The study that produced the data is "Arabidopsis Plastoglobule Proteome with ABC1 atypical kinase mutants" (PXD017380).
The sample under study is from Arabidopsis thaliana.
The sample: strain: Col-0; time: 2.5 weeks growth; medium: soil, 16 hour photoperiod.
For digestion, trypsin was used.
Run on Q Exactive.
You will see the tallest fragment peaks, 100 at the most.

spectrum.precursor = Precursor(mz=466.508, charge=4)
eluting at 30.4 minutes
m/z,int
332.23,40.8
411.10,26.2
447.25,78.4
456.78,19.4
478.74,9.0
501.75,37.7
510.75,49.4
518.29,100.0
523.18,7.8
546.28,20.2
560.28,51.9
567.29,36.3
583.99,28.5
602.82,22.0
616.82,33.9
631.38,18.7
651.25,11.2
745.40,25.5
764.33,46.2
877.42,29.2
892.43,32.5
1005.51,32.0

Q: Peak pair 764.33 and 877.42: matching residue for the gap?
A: The residue matching the gap of 113.09 is leucine or isoleucine (L/I), residue mass 113.08.

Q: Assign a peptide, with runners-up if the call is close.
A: IPYDM[+15.9949]QLKQVLAN[+0.9840]GKK - 90% / IP[+15.9949]YDMQLKQVLAN[+0.9840]GKK - 5%
These differ only in where the modification sits.

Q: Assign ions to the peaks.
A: 332.23 -> y3+, 447.25 -> y4+, 518.29 -> y5+, 567.29 -> b9++, 583.99 -> y15+++, 616.82 -> b10++, 631.38 -> y6+, 651.25 -> internal-PYDM[+15.9949]Q, 745.40 -> y13++, 764.33 -> b6+, 877.42 -> b7+, 1005.51 -> b8+

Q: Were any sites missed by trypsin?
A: The sequence shows 2: after K8 and K15.

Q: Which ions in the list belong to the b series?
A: b6, b7, b8, b9 and b10.